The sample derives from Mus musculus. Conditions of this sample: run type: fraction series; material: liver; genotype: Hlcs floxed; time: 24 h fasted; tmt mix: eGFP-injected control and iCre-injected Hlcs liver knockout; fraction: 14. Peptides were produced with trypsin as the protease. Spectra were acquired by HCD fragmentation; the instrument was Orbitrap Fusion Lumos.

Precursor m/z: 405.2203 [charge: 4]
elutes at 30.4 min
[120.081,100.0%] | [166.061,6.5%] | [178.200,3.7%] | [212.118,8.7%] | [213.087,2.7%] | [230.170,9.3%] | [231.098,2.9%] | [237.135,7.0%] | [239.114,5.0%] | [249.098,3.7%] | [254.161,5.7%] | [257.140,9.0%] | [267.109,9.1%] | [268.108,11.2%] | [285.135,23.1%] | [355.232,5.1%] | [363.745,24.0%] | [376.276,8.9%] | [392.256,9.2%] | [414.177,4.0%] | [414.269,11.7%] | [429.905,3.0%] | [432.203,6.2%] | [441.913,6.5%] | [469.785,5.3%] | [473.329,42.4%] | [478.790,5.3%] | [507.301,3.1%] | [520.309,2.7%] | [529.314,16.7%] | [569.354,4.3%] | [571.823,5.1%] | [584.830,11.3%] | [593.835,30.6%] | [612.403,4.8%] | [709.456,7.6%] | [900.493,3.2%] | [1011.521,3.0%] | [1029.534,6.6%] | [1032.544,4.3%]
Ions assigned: y1 (376.276); y2 (473.329); y4^2 (363.745); y5^2 (414.269); y6^2 (478.790); y7^2 (529.314); y8^2 (593.835); y9^3 (441.913); b3 (432.203); y3-NH3 (612.403); y4-NH3 (709.456); y4-NH3^2 (355.232); y6-H2O^2 (469.785); y7-H2O^2 (520.309); y8-H2O^2 (584.830); internal ET-H2O (213.087); internal ET (231.098); internal HE-CO (239.114); internal HE-H2O (249.098); internal PR (254.161); internal FH-CO (257.140); internal HE (267.109); internal FH (285.135); internal FHE (414.177); imm. F (120.081); cleaved tag (230.170)
Candidate sequences:
1) FFHETETPRPK[+229.1629], secure
Formula: C72[13C]4H113N18[15N]O20; Monoisotopic mass: 1616.8514 Da; Error: +0.4 ppm; Bond coverage: 8 of 10; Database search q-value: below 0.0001; From protein: NADH dehydrogenase [ubiquinone] 1 alpha subcomplex subunit 6 (Ndufa6, Q9CQZ5); Precursor neutral mass: 1616.852 Da; Order not fixed by the main ion series: P8-R9